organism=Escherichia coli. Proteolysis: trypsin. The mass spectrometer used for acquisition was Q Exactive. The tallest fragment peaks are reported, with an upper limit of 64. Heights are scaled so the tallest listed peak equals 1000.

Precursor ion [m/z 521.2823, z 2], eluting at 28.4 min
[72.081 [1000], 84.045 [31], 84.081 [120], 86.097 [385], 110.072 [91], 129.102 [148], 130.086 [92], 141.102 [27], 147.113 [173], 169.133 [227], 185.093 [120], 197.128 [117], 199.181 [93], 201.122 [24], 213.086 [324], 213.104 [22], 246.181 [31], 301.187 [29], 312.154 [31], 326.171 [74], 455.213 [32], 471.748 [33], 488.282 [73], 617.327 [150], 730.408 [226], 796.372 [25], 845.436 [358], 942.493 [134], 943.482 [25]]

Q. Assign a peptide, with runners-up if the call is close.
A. VPDLENQVK
Assignment confidence: secure, 99%

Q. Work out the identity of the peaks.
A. 72.081 -> imm V, 86.097 -> imm L/I, 845.436 -> y7, 213.086 -> internal-PD, 169.133 -> a2, 730.408 -> y6, 147.113 -> y1, 617.327 -> y5, 129.102 -> y1-H2O, 942.493 -> y8, 185.093 -> internal-PD-CO, 84.081 -> imm K-NH3, 197.128 -> b2, 130.086 -> y1-NH3, 326.171 -> internal-PDL, 488.282 -> y4, 471.748 -> y8 2+, 455.213 -> internal-PDLE, 312.154 -> b3, 84.045 -> imm E-H2O, 246.181 -> y2

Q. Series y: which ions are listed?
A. y1, y2, y4, y5, y6, y7 and y8.